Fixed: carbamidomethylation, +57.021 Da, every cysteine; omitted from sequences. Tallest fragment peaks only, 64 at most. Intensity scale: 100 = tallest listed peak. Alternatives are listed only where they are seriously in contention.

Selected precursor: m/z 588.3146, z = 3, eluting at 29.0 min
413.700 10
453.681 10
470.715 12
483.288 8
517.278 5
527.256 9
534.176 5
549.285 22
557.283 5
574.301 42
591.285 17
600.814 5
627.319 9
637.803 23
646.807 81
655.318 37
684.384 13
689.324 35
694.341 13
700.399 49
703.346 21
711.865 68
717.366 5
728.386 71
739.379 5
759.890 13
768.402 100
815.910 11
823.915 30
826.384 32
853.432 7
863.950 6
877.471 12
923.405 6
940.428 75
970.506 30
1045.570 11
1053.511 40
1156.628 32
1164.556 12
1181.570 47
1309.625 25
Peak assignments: 517.278 is y4, 574.301 is y5, 689.324 is y6, 826.384 is y7, 413.700 is y7++, 940.428 is y8, 470.715 is y8++, 1053.511 is y9, 527.256 is y9++, 1181.570 is y10, 591.285 is y10++, 1309.625 is y11, 655.318 is y11++, 711.865 is y12++, 768.402 is y13++, 923.405 is y8-NH3, 1164.556 is y10-NH3, 646.807 is y11-NH3++, 703.346 is y12-NH3++, 759.890 is y13-NH3++, 823.915 is y14-NH3++
Candidate: VQIIQQINHDGEVNR
Match probability: 0.99
Molecular formula: C74H123N25O25
Mass error: +5.5 ppm
Share of listed intensity explained: 67%
Source protein: Histone-binding protein MSI1 (MSI1, O22467)
Protein's organism: Arabidopsis thaliana

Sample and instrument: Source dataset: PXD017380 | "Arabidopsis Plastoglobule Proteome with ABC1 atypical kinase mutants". The material is from Arabidopsis thaliana. The sample: strain: Col-0; time: 2.5 weeks growth; medium: soil, 16 hour photoperiod. Peptides were generated by digestion with trypsin. Measurements were performed with Q Exactive as the instrument.